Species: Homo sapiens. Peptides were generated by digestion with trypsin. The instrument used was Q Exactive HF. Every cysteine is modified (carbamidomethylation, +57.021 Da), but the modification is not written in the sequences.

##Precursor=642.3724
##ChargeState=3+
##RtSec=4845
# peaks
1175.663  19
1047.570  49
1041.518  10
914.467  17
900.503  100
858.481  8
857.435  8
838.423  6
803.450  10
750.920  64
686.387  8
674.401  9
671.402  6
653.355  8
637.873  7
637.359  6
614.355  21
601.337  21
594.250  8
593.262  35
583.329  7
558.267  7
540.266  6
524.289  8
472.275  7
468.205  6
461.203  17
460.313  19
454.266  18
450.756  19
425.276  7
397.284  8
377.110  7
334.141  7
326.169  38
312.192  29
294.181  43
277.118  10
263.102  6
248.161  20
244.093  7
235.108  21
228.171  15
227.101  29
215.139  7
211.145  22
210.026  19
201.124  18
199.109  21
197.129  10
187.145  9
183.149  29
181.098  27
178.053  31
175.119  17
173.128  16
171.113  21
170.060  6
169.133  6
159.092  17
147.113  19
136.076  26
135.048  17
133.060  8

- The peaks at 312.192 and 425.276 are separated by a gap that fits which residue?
  Observed difference: 113.084. Matching residue: leucine or isoleucine (L/I). Residue mass: 113.084.

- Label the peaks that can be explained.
  147.113 -> y1 +K | 248.161 -> y2 +T | 460.313 -> y4 +VL | 674.401 -> y6 +VD | 803.450 -> y7 +E | 900.503 -> y8 +P | 450.756 -> y8++ | 1047.570 -> y9 +F | 524.289 -> y9++ | 1175.663 -> y10 +K | 637.873 -> y11++ +V | 750.920 -> y13++ +PE | 211.145 -> b2 +LP | 312.192 -> b3 +T | 425.276 -> b4 +L | 294.181 -> b3-H2O | 183.149 -> a2 | 397.284 -> a4 | 171.113 -> internal-PT-CO | 181.098 -> internal-PT-H2O | 187.145 -> internal-TL-CO | 197.129 -> internal-TL-H2O | 199.109 -> internal-PT | 215.139 -> internal-TL | 227.101 -> internal-PE | 228.171 -> internal-VK | 326.169 -> internal-PEV | 454.266 -> internal-PEVK | 540.266 -> internal-PEVDV | 601.337 -> internal-PEVKF | 637.359 -> internal-PTLPEV | 653.355 -> internal-PEVDVL

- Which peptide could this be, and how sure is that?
  LPTLPEVKFPEVDVLTK
Match probability: 0.99

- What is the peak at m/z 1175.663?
  At m/z 1175.663: y10, corresponding to the last 10 residues (KFPEVDVLTK), charge 1+.

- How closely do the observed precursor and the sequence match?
  Calculated m/z 642.3713 implies an error of +1.7 ppm.

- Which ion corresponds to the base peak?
  m/z 900.503 is due to y8, that is, the last 8 residues (PEVDVLTK), charge 1+.

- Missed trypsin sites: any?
  The number of missed sites is 1: after K8.